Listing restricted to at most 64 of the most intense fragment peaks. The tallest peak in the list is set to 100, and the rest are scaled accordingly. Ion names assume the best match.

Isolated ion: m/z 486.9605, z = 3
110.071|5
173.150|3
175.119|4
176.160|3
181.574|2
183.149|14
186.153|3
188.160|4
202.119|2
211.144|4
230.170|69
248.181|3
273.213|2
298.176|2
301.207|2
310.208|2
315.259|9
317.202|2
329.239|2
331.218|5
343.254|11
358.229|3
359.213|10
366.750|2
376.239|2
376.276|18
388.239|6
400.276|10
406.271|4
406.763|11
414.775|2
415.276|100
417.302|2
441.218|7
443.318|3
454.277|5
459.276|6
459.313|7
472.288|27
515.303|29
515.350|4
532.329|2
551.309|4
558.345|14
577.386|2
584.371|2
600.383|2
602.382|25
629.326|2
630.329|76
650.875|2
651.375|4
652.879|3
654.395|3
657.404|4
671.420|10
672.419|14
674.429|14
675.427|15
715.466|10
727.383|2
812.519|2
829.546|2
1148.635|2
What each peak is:
| m/z | ion |
|---|---|
| 376.276 | y1 |
| 310.208 | y3++ |
| 366.750 | y4++ |
| 829.546 | y5 |
| 415.276 | y5++ |
| 343.254 | b1 |
| 400.276 | b2 |
| 515.303 | b3 |
| 630.329 | b4 |
| 727.383 | b5 |
| 515.350 | y2-NH3 |
| 602.382 | y3-NH3 |
| 301.207 | y3-H2O++ |
| 715.466 | y4-NH3 |
| 812.519 | y5-NH3 |
| 406.271 | y5-H2O++ |
| 406.763 | y5-NH3++ |
| 315.259 | a1 |
| 183.149 | int PL-CO |
| 211.144 | int PL |
| 298.176 | int PLS |
| 454.277 | int PLSR |
| 230.170 | tag ion |
Proposed peptide: (tmt)-LGDDPLSRK(tmt) [0.99]
Modifications: a TMT 6/10/11-plex tag on the N-terminus and a TMT 6/10/11-plex tag on K9
Elemental formula: C58[13C]8H113N15[15N]2O19
Monoisotopic mass: 1457.8608 Da
Explained intensity: 66%
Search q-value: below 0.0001
Organism: Mus musculus
Observed mass: 1457.860 Da

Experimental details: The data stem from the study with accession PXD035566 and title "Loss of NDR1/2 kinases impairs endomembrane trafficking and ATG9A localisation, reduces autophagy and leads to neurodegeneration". Material from Mus musculus was analysed. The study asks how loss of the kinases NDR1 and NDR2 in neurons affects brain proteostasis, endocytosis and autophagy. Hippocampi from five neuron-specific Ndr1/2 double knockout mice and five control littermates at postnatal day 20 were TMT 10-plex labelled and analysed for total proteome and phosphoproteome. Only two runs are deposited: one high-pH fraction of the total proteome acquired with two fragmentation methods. Cleavage enzyme: trypsin. Fragmentation by HCD; spectra measured on Orbitrap Eclipse.